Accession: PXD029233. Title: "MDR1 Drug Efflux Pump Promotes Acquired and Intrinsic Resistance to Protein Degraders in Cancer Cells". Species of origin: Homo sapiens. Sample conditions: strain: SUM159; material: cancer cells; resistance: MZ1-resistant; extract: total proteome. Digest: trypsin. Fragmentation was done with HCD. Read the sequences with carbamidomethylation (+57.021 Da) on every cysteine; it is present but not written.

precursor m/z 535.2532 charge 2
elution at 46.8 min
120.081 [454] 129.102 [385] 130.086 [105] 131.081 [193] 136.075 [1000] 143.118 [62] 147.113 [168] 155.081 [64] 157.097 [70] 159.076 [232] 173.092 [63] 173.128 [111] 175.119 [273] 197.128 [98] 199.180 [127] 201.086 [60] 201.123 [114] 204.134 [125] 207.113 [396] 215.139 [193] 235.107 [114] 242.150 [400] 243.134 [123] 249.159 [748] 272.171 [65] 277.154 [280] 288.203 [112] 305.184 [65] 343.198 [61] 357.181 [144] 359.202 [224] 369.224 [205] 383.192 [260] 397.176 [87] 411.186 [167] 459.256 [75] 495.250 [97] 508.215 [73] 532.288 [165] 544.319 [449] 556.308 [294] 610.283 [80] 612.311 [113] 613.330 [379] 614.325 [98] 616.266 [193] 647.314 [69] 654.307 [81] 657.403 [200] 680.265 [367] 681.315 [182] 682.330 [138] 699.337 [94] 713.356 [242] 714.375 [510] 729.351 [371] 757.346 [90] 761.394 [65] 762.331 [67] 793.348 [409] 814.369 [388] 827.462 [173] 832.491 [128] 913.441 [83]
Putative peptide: YLLGDM[Oxidation]EGR
Posterior probability: 98%
PTMs: oxidation on M6
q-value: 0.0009
Source protein: DNA damage-binding protein 1 (DDB1, Q16531)
Position in protein: 271-279
Precursor neutral mass: 1068.492 Da
Stretches of unproven order: Y1-L2, G4-D5, M6-G8
Assigned peaks:
y1: 175.119
y4: 508.215
y6: 680.265
y7: 793.348
y7++: 397.176
b2: 277.154
y6-CH4SO: 616.266
y7-CH4SO: 729.351
a2: 249.159
imm Y: 136.075
Further peaks fit a co-eluting peptide: GAILTGPPGTGK [z=2] - y1 147.113, y2 204.134, b3 242.150, y5 459.256, y6 556.308, y7 613.330, y8 714.375, y9 827.462